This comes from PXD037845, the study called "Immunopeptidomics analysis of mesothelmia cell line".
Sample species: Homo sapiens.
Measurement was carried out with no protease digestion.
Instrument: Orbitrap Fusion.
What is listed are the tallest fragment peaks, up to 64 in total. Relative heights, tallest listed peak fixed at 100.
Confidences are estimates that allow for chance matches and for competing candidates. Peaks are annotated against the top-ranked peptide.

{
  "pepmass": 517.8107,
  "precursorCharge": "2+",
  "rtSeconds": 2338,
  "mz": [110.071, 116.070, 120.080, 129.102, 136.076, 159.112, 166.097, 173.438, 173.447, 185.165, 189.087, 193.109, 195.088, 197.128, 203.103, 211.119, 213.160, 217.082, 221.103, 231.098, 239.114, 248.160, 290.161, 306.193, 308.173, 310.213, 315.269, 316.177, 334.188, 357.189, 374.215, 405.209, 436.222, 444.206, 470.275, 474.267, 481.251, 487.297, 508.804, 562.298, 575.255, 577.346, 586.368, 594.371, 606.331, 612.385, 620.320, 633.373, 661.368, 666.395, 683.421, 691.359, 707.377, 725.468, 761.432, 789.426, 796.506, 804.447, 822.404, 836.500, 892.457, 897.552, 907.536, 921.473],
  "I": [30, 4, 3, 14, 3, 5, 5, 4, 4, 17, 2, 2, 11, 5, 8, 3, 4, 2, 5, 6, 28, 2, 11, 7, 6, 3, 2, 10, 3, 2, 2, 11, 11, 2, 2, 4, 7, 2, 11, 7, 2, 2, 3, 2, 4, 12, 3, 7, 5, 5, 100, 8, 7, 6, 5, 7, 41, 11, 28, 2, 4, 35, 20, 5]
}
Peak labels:
- y3, 374.22
- y4, 487.30
- y5, 586.37
- y6, 683.42
- y7, 796.51
- y8, 897.55
- b2, 239.11
- y3-NH3, 357.19
- y4-NH3, 470.28
- y6-NH3, 666.40
- b2-H2O, 221.10
- b3-H2O, 334.19
- a2, 211.12
- p-H2O++, 508.80
- internal-PV, 197.13
- internal-IPV, 310.21
- internal-PVIQR, 594.37
- imm H, 110.07
Possible identities:
  HTIPVIQRA, 0.99
Formula: C46H79N15O12
Precursor mass error: +3.5 ppm
Matched intensity: 48%
Backbone bonds with an ion: 6 of 8
From protein: All-trans-retinol 13,14-reductase (RETSAT, Q6NUM9)
Position in protein: 302-310
Species: Homo sapiens
Neutral mass: 1033.607 Da
Order not fixed by the main ion series: Q7-A9
Likely co-fragmented peptide: IVDTGIGMTK (2+), giving b2 213.16, y2 248.16, y4 436.22, y6 606.33, y7 707.38, y8 822.40, y9 921.47